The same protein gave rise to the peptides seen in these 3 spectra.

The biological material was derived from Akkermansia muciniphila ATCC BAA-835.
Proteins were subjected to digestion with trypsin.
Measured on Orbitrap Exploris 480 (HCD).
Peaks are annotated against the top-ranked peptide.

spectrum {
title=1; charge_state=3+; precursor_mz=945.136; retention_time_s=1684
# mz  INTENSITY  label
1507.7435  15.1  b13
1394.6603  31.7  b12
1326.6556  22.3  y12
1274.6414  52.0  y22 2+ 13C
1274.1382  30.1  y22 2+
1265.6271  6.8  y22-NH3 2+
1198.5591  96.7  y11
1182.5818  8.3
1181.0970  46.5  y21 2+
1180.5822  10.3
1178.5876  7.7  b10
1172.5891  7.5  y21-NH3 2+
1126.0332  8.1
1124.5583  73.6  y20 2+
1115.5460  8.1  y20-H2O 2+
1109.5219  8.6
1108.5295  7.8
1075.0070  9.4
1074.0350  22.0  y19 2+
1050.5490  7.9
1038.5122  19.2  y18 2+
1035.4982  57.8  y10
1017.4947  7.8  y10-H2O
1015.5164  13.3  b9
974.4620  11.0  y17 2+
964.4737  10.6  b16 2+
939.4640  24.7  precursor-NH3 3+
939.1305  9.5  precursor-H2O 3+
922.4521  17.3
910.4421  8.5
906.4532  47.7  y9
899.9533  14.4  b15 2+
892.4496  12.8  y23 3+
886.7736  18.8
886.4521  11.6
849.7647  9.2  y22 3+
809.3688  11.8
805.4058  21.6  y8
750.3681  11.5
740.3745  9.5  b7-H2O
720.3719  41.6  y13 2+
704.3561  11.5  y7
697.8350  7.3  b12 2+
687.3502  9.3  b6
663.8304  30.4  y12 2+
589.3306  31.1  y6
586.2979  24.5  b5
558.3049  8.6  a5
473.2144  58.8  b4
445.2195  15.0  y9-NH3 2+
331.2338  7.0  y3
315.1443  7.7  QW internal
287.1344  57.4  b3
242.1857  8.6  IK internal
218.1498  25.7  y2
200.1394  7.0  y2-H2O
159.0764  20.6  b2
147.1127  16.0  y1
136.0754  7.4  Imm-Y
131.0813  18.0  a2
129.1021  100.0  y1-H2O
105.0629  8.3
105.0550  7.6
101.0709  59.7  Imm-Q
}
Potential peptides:
* SAQWITAKEYTDIKYETTDNGSIAK	confident

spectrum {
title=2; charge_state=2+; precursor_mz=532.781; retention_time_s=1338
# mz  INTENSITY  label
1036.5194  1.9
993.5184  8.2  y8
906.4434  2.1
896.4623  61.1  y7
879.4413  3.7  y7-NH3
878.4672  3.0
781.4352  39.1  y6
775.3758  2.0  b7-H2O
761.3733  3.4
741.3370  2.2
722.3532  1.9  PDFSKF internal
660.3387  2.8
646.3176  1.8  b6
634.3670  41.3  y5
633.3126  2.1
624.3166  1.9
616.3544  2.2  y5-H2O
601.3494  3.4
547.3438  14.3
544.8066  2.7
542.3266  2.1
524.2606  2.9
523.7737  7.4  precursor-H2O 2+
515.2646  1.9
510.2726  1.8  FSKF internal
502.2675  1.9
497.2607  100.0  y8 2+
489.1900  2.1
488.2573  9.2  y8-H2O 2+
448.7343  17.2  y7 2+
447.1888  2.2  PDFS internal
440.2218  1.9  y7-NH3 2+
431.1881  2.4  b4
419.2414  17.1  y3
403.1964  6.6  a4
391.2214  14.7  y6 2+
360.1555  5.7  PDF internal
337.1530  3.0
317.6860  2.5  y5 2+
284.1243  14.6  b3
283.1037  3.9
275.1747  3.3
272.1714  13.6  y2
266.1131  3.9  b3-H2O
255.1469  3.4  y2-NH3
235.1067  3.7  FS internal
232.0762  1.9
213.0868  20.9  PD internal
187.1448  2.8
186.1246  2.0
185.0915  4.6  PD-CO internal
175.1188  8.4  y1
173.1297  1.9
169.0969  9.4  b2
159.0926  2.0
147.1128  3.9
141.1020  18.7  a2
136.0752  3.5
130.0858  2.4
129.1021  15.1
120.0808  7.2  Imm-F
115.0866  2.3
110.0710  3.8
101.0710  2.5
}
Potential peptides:
* APDFSKFPR	confident

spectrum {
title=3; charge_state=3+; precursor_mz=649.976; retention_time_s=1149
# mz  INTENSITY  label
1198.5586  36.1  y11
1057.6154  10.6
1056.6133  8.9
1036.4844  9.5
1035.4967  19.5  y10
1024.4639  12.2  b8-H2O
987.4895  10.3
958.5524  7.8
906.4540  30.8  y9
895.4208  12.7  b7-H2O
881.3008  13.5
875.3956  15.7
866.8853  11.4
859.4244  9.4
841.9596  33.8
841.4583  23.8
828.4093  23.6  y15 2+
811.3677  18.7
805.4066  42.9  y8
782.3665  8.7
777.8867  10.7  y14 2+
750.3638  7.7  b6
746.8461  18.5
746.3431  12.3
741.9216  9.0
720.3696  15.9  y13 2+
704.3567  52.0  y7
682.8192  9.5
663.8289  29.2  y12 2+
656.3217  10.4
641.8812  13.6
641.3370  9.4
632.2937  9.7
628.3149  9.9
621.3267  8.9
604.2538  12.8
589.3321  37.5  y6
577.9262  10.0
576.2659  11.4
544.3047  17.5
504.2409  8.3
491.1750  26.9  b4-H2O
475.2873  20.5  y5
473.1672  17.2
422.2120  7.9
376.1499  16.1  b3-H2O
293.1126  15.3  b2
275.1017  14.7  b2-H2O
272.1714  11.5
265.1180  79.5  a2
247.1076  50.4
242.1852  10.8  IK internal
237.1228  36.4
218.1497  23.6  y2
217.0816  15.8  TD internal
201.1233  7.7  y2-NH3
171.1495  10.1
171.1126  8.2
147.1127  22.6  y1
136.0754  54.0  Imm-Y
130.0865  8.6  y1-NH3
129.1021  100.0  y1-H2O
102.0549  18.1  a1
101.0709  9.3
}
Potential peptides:
* EYTDIKYETTDNGSIAK	confident

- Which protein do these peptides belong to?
  1,4-dihydroxy-2-naphthoyl-CoA synthase (menB, B2UMY4).

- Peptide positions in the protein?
  SAQWITAKEYTDIKYETTDNGSIAK (2-26), EYTDIKYETTDNGSIAK (10-26), APDFSKFPR (264-272).

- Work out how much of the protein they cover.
  34 of the 274 residues, or 12%.